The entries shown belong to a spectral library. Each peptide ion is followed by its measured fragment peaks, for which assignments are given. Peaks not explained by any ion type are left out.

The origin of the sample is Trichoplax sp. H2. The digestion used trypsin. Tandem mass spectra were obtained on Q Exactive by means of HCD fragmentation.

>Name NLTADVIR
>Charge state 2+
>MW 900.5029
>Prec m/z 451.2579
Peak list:
Peak: 72.081, Intensity: 301 = immonium V
Peak: 74.061, Intensity: 91 = immonium T
Peak: 86.097, Intensity: 1000 = immonium L/I
Peak: 87.056, Intensity: 32 = a1
Peak: 88.040, Intensity: 175 = immonium D
Peak: 175.119, Intensity: 104 = y1
Peak: 200.139, Intensity: 479 = a2
Peak: 211.107, Intensity: 23 = b2-NH3
Peak: 228.134, Intensity: 75 = b2
Peak: 288.203, Intensity: 21 = y2
Peak: 387.271, Intensity: 38 = y3
Peak: 442.249, Intensity: 23 = prec-H2O^2
Peak: 502.296, Intensity: 35 = y4
Peak: 573.334, Intensity: 100 = y5
Peak: 674.380, Intensity: 159 = y6
$$$$
ID confidence: 0.99

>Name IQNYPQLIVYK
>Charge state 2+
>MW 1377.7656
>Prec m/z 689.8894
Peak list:
Peak: 101.071, Intensity: 165 = immonium Q
Peak: 129.102, Intensity: 456 = y1-H2O
Peak: 130.086, Intensity: 132 = y1-NH3
Peak: 136.076, Intensity: 421 = immonium Y
Peak: 147.112, Intensity: 241 = y1
Peak: 214.155, Intensity: 65 = a2
Peak: 225.123, Intensity: 325 = b2-NH3
Peak: 226.118, Intensity: 261 = int. PQ
Peak: 242.149, Intensity: 1000 = b2
Peak: 243.108, Intensity: 125 = int. QN
Peak: 310.175, Intensity: 159 = y2
Peak: 339.166, Intensity: 63 = b3-NH3
Peak: 339.202, Intensity: 193 = int. PQL
Peak: 356.192, Intensity: 266 = b3
Peak: 409.243, Intensity: 206 = y3
Peak: 430.765, Intensity: 62 = y7^2
Peak: 452.286, Intensity: 149 = int. PQLI
Peak: 522.324, Intensity: 157 = y4
Peak: 551.351, Intensity: 141 = int. PQLIV
Peak: 635.406, Intensity: 55 = y5
Peak: 860.526, Intensity: 553 = y7
Peak: 1137.626, Intensity: 301 = y9
$$$$
ID confidence: 0.99

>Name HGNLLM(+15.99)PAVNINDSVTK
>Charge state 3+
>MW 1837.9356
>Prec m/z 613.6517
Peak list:
Peak: 129.102, Intensity: 667 = y1-H2O
Peak: 130.086, Intensity: 113 = y1-NH3
Peak: 147.112, Intensity: 280 = y1
Peak: 268.151, Intensity: 573 = b5^2
Peak: 309.130, Intensity: 105 = b3
Peak: 341.670, Intensity: 852 = b6^2
Peak: 394.217, Intensity: 225 = a4
Peak: 422.214, Intensity: 941 = b4
Peak: 434.260, Intensity: 204 = y4
Peak: 507.301, Intensity: 220 = a5
Peak: 535.299, Intensity: 1000 = b5
Peak: 618.335, Intensity: 97 = b6-CH4SO
Peak: 663.327, Intensity: 295 = y6
Peak: 682.334, Intensity: 804 = b6
Peak: 850.426, Intensity: 95 = b8
Peak: 890.454, Intensity: 469 = y8
Peak: 989.522, Intensity: 520 = y9
Peak: 1157.626, Intensity: 370 = y11
$$$$
ID confidence: 0.99